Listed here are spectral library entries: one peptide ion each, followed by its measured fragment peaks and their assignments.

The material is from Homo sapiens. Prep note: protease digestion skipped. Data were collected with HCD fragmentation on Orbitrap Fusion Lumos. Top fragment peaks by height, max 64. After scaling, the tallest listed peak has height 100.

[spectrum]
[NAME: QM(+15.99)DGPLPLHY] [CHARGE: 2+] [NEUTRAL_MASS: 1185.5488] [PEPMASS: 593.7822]
110.071/41 (H immonium)
120.081/97
129.102/14
132.102/8
133.086/38
136.062/7
136.076/31 (Y immonium)
152.057/8
165.054/7
167.081/10
176.107/37
178.217/10
182.081/14 (y1)
183.149/11 (int. PL-CO)
187.107/6
195.076/30
201.123/9
211.144/6 (int. PL)
221.128/42
249.123/14
251.149/6 (int. LH)
259.075/23 (b2-NH3)
301.129/7 (y2-H2O)
319.140/71 (y2)
348.203/22 (int. PLH)
355.070/18
367.124/7
373.118/6 (b3-H2O)
374.101/18 (b3-NH3)
431.123/43 (b4-NH3)
432.224/8 (y3)
442.207/9
482.170/11
494.238/7 (b9-H2O²⁺)
494.741/7 (b9-H2O²⁺+i)
511.267/9 (y4-H2O)
528.176/10 (b5-NH3)
529.277/100 (y4)
536.769/8
544.832/29
552.776/8
577.343/7
584.776/33 (parent-H2O²⁺)
611.197/16
640.275/21 (b6-H2O)
658.283/6 (b6)
694.232/6
712.242/14
730.267/8
730.389/6
739.411/18 (y6)
758.262/13
758.424/7
786.414/11
796.435/27 (y7)
822.417/8
824.309/11
828.448/10
831.315/7
850.413/31 (b8-H2O)
859.314/16
911.463/34 (y8)
939.338/32
1040.386/19
Match confidence: 99%

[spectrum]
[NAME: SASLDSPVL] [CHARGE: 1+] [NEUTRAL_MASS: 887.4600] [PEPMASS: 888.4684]
120.081/5
129.102/7
131.081/7 (a2)
136.076/7
157.097/8
159.076/14 (b2)
169.133/45
173.129/11
178.217/4
185.092/13
197.128/72
199.108/4
201.123/13
203.066/8
228.098/26
231.171/13 (y2)
246.108/26 (b3)
254.150/5
256.130/5
266.149/4 (int. SPV-H2O)
282.109/8 (int. DSP-H2O)
284.160/21 (int. SPV)
298.140/8 (int. SLD-H2O)
300.119/7 (int. DSP)
313.187/9
316.150/31 (int. SLD)
328.223/100 (y3)
330.202/12
331.196/6 (a4)
341.182/15 (b4-H2O)
343.125/12
359.193/4 (b4)
371.194/6
383.193/4
385.173/8
387.188/6 (int. ASLD)
397.245/7 (y4-H2O)
399.186/10 (int. DSPV)
403.182/9 (int. SLDS)
411.188/5
412.147/6
415.255/25 (y4)
428.216/7
430.157/9
436.183/4
456.209/12 (b5-H2O)
474.220/8 (b5)
482.224/5
494.262/4
497.236/5
498.219/4
512.271/10 (y5-H2O)
525.231/12
543.241/16 (b6-H2O)
561.254/14 (b6)
581.292/4
599.302/5
612.301/4
615.297/5
640.294/9 (b7-H2O)
658.306/7 (b7)
721.351/5
757.376/6 (b8)
824.380/4
Match confidence: 98%

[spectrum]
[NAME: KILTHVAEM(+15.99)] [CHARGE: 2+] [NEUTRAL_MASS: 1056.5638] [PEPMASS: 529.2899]
110.071/16 (H immonium)
127.087/10
129.102/100
136.062/7
155.081/12
166.053/66 (y1)
171.076/8
197.165/22
202.082/8
213.087/11
237.135/6 (int. HV)
239.114/8 (int. TH)
242.187/9 (b2)
259.075/10
277.085/33 (y2-H2O)
295.096/17 (y2)
338.182/9 (int. THV)
346.726/7 (b6²⁺)
352.198/9 (int. LTH)
355.271/9 (b3)
366.133/22 (y3)
373.732/7 (b7-NH3²⁺)
382.245/7 (b7²⁺)
432.769/7
436.698/12
438.253/6 (b8-NH3²⁺)
444.217/6
446.768/19 (b8²⁺)
451.267/19 (int. LTHV)
456.580/6
465.203/9 (y4)
488.779/7
497.293/17 (parent-CH4SO²⁺)
515.765/8
520.247/6
520.288/11 (parent-H2O²⁺)
520.778/15 (parent-NH3²⁺)
522.305/10
538.263/12 (y5-CH4SO)
543.777/6
544.279/14
564.349/12
579.295/10
593.377/18 (b5)
602.260/22 (y5)
613.326/7
627.820/6
651.345/19
664.450/8 (a6)
670.393/7
692.446/26 (b6)
703.309/24 (y6)
725.403/6
726.407/16
745.471/7 (b7-H2O)
752.392/9 (y7-CH4SO)
763.482/20 (b7)
798.381/9 (y7-H2O)
816.393/68 (y7)
855.451/13
865.477/7 (y8-CH4SO)
892.526/27 (b8)
911.465/6 (y8-H2O)
929.477/34 (y8)
Match confidence: 99%

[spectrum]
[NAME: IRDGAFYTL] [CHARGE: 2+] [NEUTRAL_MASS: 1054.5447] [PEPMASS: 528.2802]
120.081/11 (F immonium)
132.102/27 (y1)
136.076/44 (Y immonium)
157.097/2
187.144/7
201.123/3
215.139/9 (y2-H2O)
231.171/4
233.150/50 (y2)
237.123/6 (int. YT-CO)
243.134/2
244.093/6 (int. DGA)
247.108/2 (int. YT-H2O)
253.166/3 (b2-NH3)
265.118/10 (int. YT)
269.161/2
270.193/2 (b2)
283.143/3
316.679/5
340.672/3
345.225/2
349.677/2
358.190/2
378.202/9 (y3-H2O)
383.156/2
398.211/9
404.701/2
413.706/4
439.730/7
444.293/4
448.735/3
453.727/2 (b8-H2O²⁺)
462.732/11 (b8²⁺)
485.283/4 (a5)
496.276/5
513.278/15 (b5)
519.274/23 (parent-H2O²⁺)
525.269/2 (y4-H2O)
543.361/5
565.311/2
583.321/6
631.321/2
632.353/20 (a6)
656.446/2
660.347/86 (b6)
676.341/2
680.336/2
698.347/13
710.323/3
716.373/2
743.383/2
761.395/6
777.389/3
795.415/56 (a7)
808.390/2
823.410/100 (b7)
826.406/41
828.495/7
852.441/2
880.431/11
896.463/16 (a8)
906.447/20 (b8-H2O)
924.458/30 (b8)
942.474/2 (y8)
Match confidence: 99%

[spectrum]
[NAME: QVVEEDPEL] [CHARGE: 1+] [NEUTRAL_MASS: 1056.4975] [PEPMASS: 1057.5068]
120.081/8
127.087/8
129.102/16
136.076/21
171.076/12
178.218/8
182.129/18
183.113/28
184.170/12
185.092/8
186.087/6
199.108/28
199.180/7
200.102/9
200.139/62 (a2)
201.123/8
210.124/25
211.108/11
212.103/11
213.088/8
226.118/8
227.102/70
228.134/78 (b2)
229.118/51
240.134/6
241.082/14
243.134/14 (y2-H2O)
259.093/10
261.143/9 (y2)
278.113/7
282.181/12
299.135/9
309.192/30
310.176/47
325.150/6
327.203/34 (b3)
336.118/11
340.186/23 (y3-H2O)
342.129/22 (int. EDP)
346.150/8
356.109/29 (int. EED-H2O)
358.161/11 (int. VEE)
358.197/100 (y3)
370.172/9
374.119/21 (int. EED)
385.270/12
406.174/6
410.239/7
438.235/24 (b4-H2O)
439.220/17 (b4-NH3)
456.246/21 (b4)
473.188/29 (int. VEED)
473.225/22 (y4)
521.200/17
567.279/13 (b5-H2O)
585.292/8 (b5)
631.313/6
632.315/7
674.364/6
682.305/61 (b6-H2O)
700.315/15 (b6)
748.371/6
993.575/39
1039.503/11 (parent-H2O)
Match confidence: 99%